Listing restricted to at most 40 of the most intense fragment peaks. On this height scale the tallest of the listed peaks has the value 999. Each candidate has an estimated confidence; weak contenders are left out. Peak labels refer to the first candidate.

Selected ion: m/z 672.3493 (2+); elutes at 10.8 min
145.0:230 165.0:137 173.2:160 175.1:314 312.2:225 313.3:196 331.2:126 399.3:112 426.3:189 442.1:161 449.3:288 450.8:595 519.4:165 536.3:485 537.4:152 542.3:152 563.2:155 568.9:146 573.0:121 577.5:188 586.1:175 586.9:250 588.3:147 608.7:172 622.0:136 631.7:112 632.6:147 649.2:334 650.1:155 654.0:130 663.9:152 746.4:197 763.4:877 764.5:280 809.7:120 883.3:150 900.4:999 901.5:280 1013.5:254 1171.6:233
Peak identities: 900.4 = y7 | 763.4 = y6 | 450.8 = y7++ | 536.3 = y4 | 649.2 = y5 | 175.1 = y1 | 449.3 = y3 | 901.5 = y7 M+1 | 764.5 = y6 M+1 | 1013.5 = y8 | 1171.6 = y10 | 145.0 = a2 | 312.2 = y2 | 746.4 = y6-NH3 | 426.3 = b5-H2O | 173.2 = b2 | 650.1 = y5 M+1 | 537.4 = y4 M+1 | 622.0 = y11++ | 331.2 = b4
Match: TAGTLHNLSHHR
Chance of being right: 0.99
Next best: none
Modifications: none; Chemical formula: C56H90N22O17; Calculated monoisotopic mass: 1342.6854 Da; Matched intensity: 68%; Bond coverage: 10 of 11; Source protein: Catenin beta-1 (CTNNB1, P35222); Organism: Homo sapiens; Precursor neutral mass: 1342.684 Da; Cleavage: one end was not made by the enzyme; Order taken from the database: G3-T4

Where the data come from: The sample was prepared from Homo sapiens. The sample: run type: fraction series; strain: HCCLM3; material: cultured cells; health: hepatocellular carcinoma; medium: DMEM with 10% fetal bovine serum; extract: whole-cell lysate tryptic peptides, high-pH reversed-phase fractionated; fraction: 4. For digestion, trypsin was used. Instrument: Q Exactive HF; fragmentation: HCD. The fragment scans are low resolution (about ±0.5 m/z).